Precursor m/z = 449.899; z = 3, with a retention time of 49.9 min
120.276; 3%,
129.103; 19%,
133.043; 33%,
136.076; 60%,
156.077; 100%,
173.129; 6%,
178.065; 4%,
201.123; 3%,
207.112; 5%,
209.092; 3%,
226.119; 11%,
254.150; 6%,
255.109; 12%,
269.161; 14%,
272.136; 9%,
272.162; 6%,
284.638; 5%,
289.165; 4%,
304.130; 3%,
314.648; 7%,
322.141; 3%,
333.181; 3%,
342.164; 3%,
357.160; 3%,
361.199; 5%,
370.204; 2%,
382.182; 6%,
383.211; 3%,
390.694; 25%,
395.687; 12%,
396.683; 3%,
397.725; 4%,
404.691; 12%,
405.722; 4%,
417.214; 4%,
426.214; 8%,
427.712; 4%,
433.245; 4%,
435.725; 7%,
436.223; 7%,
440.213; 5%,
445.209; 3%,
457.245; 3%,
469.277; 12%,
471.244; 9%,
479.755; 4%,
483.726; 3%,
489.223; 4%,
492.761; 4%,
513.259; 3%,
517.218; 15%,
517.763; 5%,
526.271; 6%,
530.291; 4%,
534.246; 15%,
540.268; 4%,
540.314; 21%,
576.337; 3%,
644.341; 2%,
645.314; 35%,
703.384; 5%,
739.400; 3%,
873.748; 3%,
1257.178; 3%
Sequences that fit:
1. DRMNKYASLIH (0.99)
Mods: none
Calculated mass: 1346.6765 Da
Share of listed intensity explained: 59%
Bond coverage: 8 of 10
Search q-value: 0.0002
Protein match: Eukaryotic translation initiation factor 4 gamma 3 isoform X1 (LOC113495640, A0A7E5VPR5)
Protein's organism: Trichoplusia ni
Precursor neutral mass: 1346.675 Da
Annotation: 156.077 is y1, 269.161 is y2, 469.277 is y4, 540.314 is y5, 703.384 is y6, 272.136 is b2, 517.218 is b4, 645.314 is b5, 404.691 is b6^2, 440.213 is b7^2, 483.726 is b8^2, 540.268 is b9^2, 255.109 is b2-NH3, 314.648 is b5-NH3^2, 395.687 is b6-H2O^2, 489.223 is a4, 173.129 is int SL-CO, 201.123 is int SL, 254.150 is int ASL-H2O, 272.162 is int ASL, 304.130 is int YAS-H2O, 322.141 is int YAS, 530.291 is int RMNK, 136.076 is imm Y

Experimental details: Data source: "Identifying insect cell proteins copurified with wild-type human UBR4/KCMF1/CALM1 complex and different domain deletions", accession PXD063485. Species sampled: Trichoplusia ni. Conditions of this sample: strain: High Five cells; material: purified recombinant human UBR4/KCMF1/CALM1 complex with copurified insect proteins; extract: HisTrap affinity and size-exclusion purification. enzyme=Asp-N. Peptides were fragmented with HCD and the spectra were recorded on Orbitrap Exploris 480.